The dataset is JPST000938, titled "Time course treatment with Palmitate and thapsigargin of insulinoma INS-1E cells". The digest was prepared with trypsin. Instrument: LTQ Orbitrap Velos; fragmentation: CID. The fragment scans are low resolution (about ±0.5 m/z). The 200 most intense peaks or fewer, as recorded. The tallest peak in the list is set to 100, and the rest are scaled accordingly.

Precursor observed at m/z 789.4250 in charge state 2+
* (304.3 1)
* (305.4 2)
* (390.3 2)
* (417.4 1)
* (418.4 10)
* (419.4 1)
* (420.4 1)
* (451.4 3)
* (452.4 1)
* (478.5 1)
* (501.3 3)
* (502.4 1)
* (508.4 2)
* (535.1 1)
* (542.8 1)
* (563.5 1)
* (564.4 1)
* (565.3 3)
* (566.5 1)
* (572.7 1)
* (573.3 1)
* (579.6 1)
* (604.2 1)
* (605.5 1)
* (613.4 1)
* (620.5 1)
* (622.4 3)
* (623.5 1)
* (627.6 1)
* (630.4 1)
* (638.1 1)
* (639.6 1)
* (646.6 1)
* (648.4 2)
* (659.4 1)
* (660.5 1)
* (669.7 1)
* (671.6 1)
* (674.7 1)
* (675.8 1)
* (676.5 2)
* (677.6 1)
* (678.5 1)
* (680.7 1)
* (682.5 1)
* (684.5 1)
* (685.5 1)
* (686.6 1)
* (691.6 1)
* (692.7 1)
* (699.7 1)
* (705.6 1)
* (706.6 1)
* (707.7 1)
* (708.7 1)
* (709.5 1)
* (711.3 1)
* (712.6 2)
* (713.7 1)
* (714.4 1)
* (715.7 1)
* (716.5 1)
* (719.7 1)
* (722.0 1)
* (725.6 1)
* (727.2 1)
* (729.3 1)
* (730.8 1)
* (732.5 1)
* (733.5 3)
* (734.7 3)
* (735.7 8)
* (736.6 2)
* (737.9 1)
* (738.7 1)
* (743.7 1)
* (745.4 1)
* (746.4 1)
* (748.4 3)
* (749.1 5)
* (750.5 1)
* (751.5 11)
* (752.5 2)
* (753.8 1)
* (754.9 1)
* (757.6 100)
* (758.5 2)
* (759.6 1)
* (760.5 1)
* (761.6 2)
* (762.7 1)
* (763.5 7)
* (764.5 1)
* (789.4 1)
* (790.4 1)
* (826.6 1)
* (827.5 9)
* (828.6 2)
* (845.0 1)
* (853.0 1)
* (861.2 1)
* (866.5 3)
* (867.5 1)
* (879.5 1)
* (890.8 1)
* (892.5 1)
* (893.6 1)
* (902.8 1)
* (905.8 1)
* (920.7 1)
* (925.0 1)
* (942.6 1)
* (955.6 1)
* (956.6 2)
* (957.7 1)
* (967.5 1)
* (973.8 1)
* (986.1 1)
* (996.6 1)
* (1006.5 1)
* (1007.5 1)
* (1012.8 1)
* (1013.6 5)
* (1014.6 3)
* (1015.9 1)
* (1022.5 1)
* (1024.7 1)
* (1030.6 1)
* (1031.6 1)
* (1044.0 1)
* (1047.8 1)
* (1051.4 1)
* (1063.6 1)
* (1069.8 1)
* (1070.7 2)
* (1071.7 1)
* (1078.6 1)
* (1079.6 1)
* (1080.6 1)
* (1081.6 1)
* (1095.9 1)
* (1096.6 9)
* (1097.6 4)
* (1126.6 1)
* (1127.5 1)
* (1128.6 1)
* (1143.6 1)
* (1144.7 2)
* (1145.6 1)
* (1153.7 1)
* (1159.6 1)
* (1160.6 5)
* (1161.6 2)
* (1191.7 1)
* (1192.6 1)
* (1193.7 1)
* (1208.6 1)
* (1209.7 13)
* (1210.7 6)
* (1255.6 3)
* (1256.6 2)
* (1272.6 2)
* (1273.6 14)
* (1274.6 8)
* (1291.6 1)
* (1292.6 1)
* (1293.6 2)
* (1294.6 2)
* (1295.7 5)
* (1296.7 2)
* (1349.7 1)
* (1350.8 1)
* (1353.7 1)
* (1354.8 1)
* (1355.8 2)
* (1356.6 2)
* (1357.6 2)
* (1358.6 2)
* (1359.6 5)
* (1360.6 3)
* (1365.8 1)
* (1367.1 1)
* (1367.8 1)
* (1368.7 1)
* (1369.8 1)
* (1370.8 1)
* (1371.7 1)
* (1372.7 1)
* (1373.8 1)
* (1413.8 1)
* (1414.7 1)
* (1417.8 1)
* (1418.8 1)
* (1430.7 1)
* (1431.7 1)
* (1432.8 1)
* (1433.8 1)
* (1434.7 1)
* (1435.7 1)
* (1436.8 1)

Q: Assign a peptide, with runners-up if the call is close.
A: {"(itraq8)-LM(ox)FDENGK(itraq8)": 0.99}

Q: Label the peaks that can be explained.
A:
451.4	y1
508.4	y2
622.4	y3
751.5	y4
866.5	y5
1013.6	y6
1160.6	y7
418.4	b1
565.3	b2
827.5	b4
956.6	b5
733.5	y4-H2O
419.4	b1 isotope
452.4	y1 isotope
566.5	b2 isotope
623.5	y3 isotope
752.5	y4 isotope
828.6	b4 isotope
867.5	y5 isotope
957.7	b5 isotope
1014.6	y6 isotope
1161.6	y7 isotope

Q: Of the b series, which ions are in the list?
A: b1, b2, b4 and b5.

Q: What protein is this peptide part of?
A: Translation initiation factor IF-2, mitochondrial (Mtif2, A0ABZ3NN93, Rattus norvegicus), residues 401 to 408.

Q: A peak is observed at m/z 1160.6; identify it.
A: m/z 1160.6 is identified as y7, representing the last 7 residues (MFDENGK), charge 1+.

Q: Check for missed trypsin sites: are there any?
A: The peptide contains none.